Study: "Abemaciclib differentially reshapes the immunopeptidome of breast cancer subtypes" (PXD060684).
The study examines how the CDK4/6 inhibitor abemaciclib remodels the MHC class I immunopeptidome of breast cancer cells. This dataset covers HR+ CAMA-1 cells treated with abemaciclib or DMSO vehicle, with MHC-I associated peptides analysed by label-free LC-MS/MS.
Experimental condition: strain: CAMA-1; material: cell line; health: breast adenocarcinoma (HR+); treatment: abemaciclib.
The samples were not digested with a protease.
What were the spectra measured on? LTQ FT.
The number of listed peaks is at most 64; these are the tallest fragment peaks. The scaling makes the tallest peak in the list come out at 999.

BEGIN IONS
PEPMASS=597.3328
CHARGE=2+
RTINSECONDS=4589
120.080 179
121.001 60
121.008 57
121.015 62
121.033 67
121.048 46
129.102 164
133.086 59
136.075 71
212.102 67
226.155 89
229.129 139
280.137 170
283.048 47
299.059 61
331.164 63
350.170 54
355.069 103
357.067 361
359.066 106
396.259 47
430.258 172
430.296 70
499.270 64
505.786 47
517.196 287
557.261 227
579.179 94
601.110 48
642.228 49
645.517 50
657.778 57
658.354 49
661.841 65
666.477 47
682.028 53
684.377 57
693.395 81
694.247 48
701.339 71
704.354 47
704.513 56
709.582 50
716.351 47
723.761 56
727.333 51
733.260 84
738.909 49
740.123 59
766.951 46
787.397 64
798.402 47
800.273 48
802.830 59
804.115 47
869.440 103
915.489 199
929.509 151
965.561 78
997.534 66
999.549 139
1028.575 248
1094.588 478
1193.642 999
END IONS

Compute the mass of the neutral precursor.
With 1.00728 as the proton mass, (m/z − 1.00728) × 2 = 1192.651 Da.

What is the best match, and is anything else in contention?
VPKAFDEKLF
Posterior probability: 0.99

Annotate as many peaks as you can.
120.080 -> imm(F), 396.259 -> b4, 499.270 -> y8++, 505.786 -> b9-H2O++, 658.354 -> b6, 787.397 -> b7, 798.402 -> y6, 869.440 -> y7, 915.489 -> b8, 997.534 -> y8, 1028.575 -> b9, 1094.588 -> y9

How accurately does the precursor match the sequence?
Calculated m/z 597.3319 implies an error of +1.5 ppm.